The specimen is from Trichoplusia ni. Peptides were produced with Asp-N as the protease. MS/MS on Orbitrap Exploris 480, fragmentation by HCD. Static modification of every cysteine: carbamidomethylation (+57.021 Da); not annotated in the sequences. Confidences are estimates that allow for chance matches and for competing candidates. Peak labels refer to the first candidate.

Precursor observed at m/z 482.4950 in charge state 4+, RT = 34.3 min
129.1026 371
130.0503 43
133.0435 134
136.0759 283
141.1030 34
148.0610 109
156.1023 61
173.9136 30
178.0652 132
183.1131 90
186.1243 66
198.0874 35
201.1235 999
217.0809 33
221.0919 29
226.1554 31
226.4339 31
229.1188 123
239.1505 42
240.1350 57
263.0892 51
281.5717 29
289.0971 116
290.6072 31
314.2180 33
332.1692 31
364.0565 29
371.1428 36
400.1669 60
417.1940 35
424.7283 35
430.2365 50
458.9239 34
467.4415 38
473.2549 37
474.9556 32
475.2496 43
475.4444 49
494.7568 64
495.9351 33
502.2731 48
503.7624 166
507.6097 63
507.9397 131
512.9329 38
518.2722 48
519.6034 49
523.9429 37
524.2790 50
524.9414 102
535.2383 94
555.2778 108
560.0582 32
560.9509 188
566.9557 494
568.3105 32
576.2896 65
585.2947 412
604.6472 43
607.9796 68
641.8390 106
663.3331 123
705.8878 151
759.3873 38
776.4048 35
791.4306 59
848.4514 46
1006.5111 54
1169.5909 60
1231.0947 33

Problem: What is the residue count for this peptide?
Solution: Residue count: 17.

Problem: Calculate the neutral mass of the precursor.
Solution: 1925.951 Da, i.e. (m/z − 1.00728) × 4.

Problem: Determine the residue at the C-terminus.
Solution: E, glutamate.

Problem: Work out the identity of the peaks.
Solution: y1 at 148.06, y2 at 263.09, y5 at 535.24, y6 at 663.33, y6++ at 332.17, y7 at 791.43, y8 at 848.45, y8++ at 424.73, y9++ at 475.25, y10 at 1006.51, y10++ at 503.76, y11 at 1169.59, y11++ at 585.29, y12++ at 641.84, y13++ at 705.89, y15+++ at 566.96, y16+++ at 604.65, b2 at 229.12, y1-H2O at 130.05, y10-H2O++ at 494.76, y11-H2O++ at 576.29, b3-H2O at 371.14, a2 at 201.12, internal GK at 186.12, internal YG at 221.09, internal CQ at 289.10, internal GKK at 314.22, internal CQK at 417.19, imm. C(cam) at 133.04, imm. Y at 136.08

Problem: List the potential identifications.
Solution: DLCQKIYGTGKKGKSDE
Assignment confidence: very strong, 99%
Could also be: n/a

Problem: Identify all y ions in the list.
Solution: y1, y2, y5, y6, y7, y8, y9, y10, y11, y12, y13, y15 and y16.

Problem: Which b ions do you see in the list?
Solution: b2.